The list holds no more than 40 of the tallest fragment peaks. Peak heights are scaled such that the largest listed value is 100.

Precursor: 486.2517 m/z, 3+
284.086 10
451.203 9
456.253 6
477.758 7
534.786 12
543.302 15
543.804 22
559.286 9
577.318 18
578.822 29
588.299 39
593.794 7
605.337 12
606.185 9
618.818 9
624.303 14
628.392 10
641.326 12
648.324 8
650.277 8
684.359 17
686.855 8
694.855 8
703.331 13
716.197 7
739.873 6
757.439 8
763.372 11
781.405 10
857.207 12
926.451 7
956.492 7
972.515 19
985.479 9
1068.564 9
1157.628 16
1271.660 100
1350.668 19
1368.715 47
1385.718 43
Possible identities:
  ANDALRIN(deam)GNELR (confidence 0.99)
Modified residues: deamidation on N8 | Chemical formula: C59H101N21O22 | Calculated mass: 1455.7430 Da | Bond coverage: 9 of 12 | Measured neutral mass: 1455.733 Da | Order not fixed by the main ion series: N10-R13
Matched peaks: y5 at 588.30 | y6 +N(deam) at 703.33 | y8 +RI at 972.52 | y9²⁺ +L at 543.30 | y10²⁺ +A at 578.82 | y11 +D at 1271.66 | y12 +N at 1385.72 | b6 at 641.33 | b9 +IN(deam)G at 926.45 | y8-H2O²⁺ at 477.76 | y9-NH3 at 1068.56 | y9-NH3²⁺ at 534.79 | y12-H2O²⁺ at 684.36 | b3-NH3 at 284.09 | b6-NH3 at 624.30 | internal DALR at 456.25

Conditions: Protease: trypsin. The spectra were recorded on timsTOF Pro.